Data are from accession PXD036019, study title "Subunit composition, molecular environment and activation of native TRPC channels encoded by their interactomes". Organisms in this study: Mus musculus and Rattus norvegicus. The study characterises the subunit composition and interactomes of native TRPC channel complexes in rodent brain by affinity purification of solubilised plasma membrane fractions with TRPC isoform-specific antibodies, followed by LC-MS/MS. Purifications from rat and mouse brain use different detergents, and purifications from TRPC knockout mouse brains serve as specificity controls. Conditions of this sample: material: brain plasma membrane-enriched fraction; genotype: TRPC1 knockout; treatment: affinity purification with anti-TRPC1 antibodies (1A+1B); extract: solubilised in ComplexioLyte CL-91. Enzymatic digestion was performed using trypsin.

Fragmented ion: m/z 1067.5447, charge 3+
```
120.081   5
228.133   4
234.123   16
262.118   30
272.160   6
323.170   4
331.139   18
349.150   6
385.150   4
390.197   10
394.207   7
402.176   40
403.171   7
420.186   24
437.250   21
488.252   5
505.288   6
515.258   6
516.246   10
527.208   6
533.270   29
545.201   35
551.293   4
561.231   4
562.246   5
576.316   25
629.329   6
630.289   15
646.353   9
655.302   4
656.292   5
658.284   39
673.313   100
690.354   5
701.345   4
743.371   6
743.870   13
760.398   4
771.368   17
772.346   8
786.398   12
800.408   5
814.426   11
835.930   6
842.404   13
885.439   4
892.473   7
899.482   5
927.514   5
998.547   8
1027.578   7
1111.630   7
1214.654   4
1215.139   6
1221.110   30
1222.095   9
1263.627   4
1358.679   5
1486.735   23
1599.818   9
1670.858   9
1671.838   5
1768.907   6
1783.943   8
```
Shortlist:
1) NFSAIINPPQAC[Trioxidation]ILAIGASEDKLIPADNEK (confidence 80%)
Precursor neutral mass: 3199.612 Da
Assigned peaks: 673.313 -> y6, 402.176 -> b4-H2O, 658.284 -> int. PPQAC[Trioxidation]I, 545.201 -> int. PPQAC[Trioxidation], 1221.110 -> y23 2+, 262.118 -> b2, 533.270 -> b5, 420.186 -> b4, 1486.735 -> y14, 331.139 -> b3-H2O, 234.123 -> a2, 743.870 -> y14 2+, 786.398 -> y7, 516.246 -> b5-NH3, 390.197 -> y3, 1599.818 -> y15, 1670.858 -> y16, 646.353 -> b6, 1783.943 -> y17, 394.207 -> int. PPQA, 892.473 -> y17 2+, 1027.578 -> y9, 505.288 -> y9-H2O 2+, 835.930 -> y16 2+, 272.160 -> int. SAI, 349.150 -> b3, 629.329 -> b6-NH3, 527.208 -> int. PADNE, 743.371 -> b7-NH3, 515.258 -> b5-H2O, 656.292 -> y6-NH3, 1671.838 -> y16 isotope, 1358.679 -> y12, 800.408 -> y15 2+, 899.482 -> y8, 120.081 -> imm(F), 228.133 -> int. IN, 655.302 -> y6-H2O, 760.398 -> b7, 323.170 -> int. PPQ, 561.231 -> int. PQAC[Trioxidation]I